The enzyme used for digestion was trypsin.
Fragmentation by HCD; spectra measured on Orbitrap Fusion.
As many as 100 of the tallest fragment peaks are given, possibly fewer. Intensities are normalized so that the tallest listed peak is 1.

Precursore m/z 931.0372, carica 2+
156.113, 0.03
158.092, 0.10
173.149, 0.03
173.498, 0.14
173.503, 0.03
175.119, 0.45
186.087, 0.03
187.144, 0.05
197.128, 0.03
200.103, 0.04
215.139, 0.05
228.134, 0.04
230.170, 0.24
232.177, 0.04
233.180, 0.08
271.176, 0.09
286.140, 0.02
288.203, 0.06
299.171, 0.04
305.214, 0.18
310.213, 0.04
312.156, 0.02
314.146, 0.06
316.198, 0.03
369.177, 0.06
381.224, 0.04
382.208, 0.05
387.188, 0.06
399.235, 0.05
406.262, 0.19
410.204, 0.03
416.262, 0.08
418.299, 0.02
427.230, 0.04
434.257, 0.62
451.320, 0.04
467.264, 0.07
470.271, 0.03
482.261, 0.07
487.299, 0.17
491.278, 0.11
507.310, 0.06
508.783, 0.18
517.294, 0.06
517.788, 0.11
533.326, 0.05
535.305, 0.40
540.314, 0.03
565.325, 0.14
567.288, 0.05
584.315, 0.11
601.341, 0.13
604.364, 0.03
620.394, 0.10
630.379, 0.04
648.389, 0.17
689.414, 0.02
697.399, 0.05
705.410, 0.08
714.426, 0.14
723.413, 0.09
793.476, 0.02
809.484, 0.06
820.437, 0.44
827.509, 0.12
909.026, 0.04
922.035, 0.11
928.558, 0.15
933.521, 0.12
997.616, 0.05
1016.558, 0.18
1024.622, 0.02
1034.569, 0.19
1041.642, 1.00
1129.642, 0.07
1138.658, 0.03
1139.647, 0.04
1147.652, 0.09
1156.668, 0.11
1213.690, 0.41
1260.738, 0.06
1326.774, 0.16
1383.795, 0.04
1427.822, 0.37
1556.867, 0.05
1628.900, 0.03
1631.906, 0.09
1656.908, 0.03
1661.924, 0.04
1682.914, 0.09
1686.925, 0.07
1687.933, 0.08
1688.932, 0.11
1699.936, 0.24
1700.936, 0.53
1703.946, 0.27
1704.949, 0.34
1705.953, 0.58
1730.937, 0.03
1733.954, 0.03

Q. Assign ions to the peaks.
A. 175.119 is y1, 288.203 is y2, 416.262 is y3, 487.299 is y4, 601.341 is y5, 714.426 is y6, 827.509 is y7, 928.558 is y8, 1041.642 is y9, 1156.668 is y10, 1213.690 is y11, 1326.774 is y12, 1427.822 is y13, 434.257 is b1, 535.305 is b2, 648.389 is b3, 705.410 is b4, 820.437 is b5, 933.521 is b6, 1034.569 is b7, 1147.652 is b8, 1260.738 is b9, 158.092 is y1-NH3, 271.176 is y2-NH3, 399.235 is y3-NH3, 470.271 is y4-NH3, 584.315 is y5-NH3, 697.399 is y6-NH3, 1024.622 is y9-NH3, 1138.658 is y10-H2O, 1139.647 is y10-NH3, 517.294 is b2-H2O, 630.379 is b3-H2O, 1016.558 is b7-H2O, 1129.642 is b8-H2O, 406.262 is a1, 507.310 is a2, 620.394 is a3, 922.035 is precursor-H2O^2+, 186.087 is int. NA, 187.144 is int. TI-CO, 197.128 is int. TI-H2O, 200.103 is int. AQ, 215.139 is int. TI, 228.134 is int. LN, 286.140 is int. IGD, 299.171 is int. LNA, 314.146 is int. NAQ, 387.188 is int. TIGD, 427.230 is int. LNAQ, 305.214 is whole tag

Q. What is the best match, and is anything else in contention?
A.
1. (tmtpro)-ETIGDLTILNAQLR	99%

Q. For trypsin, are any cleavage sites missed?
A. Missed sites: 0.